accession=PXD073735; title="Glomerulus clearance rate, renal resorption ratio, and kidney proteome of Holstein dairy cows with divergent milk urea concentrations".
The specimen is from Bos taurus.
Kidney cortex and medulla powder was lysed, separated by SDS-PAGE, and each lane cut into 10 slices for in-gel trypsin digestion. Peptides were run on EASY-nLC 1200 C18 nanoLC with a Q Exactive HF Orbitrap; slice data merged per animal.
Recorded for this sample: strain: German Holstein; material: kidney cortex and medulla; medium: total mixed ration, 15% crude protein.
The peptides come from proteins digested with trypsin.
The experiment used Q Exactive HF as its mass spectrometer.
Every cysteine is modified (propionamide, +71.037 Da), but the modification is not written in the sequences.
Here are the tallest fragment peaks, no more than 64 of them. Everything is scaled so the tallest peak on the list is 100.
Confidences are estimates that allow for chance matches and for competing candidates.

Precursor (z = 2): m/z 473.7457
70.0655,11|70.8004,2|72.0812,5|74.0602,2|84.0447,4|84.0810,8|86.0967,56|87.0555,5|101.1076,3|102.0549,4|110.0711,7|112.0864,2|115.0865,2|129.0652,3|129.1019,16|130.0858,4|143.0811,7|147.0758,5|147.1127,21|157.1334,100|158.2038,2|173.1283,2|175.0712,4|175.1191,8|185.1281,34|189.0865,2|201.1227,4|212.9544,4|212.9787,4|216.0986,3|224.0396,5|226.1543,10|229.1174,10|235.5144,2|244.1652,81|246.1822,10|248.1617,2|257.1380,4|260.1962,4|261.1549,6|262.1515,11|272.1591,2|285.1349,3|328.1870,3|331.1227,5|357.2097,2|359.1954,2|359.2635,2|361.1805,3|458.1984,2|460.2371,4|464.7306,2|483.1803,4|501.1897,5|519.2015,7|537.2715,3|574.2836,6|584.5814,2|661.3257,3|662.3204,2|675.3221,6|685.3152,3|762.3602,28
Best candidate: ALSTNTDPK
Confidence: firm
Modified residues: none | Calculated monoisotopic mass: 945.4767 Da | Intensity explained: 72% | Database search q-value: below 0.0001 | Neutral mass: 945.477 Da | Order not fixed by the main ion series: A1-L2
Annotation: 70.0655: imm. P | 74.0602: imm. T | 84.0810: imm. K-NH3 | 86.0967: imm. L/I | 87.0555: imm. N | 101.1076: imm. K | 129.1019: y1-H2O | 130.0858: y1-NH3 | 147.1127: y1 | 157.1334: a2 | 173.1283: int LS-CO | 185.1281: b2 | 189.0865: int ST | 201.1227: int LS | 216.0986: int TN | 226.1543: y2-H2O | 244.1652: y2 | 272.1591: b3 | 331.1227: int NTD | 359.1954: y3 | 460.2371: y4 | 574.2836: y5 | 675.3221: y6 | 685.3152: b7-H2O | 762.3602: y7